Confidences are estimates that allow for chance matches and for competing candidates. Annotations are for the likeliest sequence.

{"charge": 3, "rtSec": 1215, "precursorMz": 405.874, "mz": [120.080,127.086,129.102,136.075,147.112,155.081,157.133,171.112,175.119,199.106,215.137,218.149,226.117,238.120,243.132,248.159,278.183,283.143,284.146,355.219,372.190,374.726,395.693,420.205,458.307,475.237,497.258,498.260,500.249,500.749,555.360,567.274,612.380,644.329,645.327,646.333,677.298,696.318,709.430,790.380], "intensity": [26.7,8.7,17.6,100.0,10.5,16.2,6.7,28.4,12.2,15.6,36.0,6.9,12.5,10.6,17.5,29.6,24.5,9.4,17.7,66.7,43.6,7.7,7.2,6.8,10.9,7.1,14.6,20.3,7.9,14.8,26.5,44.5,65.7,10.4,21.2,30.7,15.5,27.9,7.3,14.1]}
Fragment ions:
175.119,y1
475.237,y3
238.120,y3^2+
677.298,y5
790.380,y6
395.693,y6^2+
372.190,y9^3+
199.106,b2
500.249,y8-H2O^2+
500.749,y8-NH3^2+
171.112,a2
136.075,imm. Y
Candidate sequences: {"TPQVLSDHYR": "confident"}
PTMs: none | Matched intensity: 32% | Observed mass: 1214.600 Da

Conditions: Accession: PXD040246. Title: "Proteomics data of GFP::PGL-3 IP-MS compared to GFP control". Organism: Caenorhabditis elegans. Conditions of this sample: material: embryos; treatment: heat stress (26 °C); extract: GFP-Trap immunoprecipitation. Protease for the digest: trypsin. The fragmentation method was HCD, and the measurements were made on Orbitrap Exploris 480.